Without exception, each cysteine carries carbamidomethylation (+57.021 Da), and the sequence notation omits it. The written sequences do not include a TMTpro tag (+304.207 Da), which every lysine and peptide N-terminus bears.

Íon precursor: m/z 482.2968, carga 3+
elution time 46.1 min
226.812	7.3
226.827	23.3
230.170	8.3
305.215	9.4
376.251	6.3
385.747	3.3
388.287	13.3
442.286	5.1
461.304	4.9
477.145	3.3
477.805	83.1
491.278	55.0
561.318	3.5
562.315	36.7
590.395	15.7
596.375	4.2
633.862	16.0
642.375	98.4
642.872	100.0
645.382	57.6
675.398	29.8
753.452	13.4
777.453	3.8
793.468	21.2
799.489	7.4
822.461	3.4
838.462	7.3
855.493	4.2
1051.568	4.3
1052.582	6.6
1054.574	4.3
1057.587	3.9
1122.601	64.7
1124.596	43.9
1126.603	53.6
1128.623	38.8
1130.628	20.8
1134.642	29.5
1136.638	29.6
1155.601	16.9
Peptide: ADALYKR
Conf.: firm
Modifications: only the fixed ones
Chemical formula: C53[13C]14H111N13[15N]4O17
Calculated mass: 1443.8695 Da
Intensity explained: 28%
Backbone bonds with an ion: 5 of 6
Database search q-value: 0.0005
Protein match: diguanylate cyclase (Bd1434, Q6MN29)
Protein's organism: Bdellovibrio bacteriovorus
Precursor neutral mass: 1443.869 Da
Fragment assignments:
305.215: tag ion
376.251: b1+
385.747: y3++
442.286: y4++
477.805: y5++
491.278: b2+
562.315: b3+
590.395: y2-NH3+
675.398: b4+
753.452: y3-NH3+
838.462: b5+

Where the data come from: The sample comes from Bdellovibrio bacteriovorus HD100. The sample: strain: HD100 and K-12 MG1655; material: cell pellet; genotype: wild type; medium: Ca/HEPES buffer. Cleaved with trypsin. What were the spectra measured on? Orbitrap Fusion Lumos.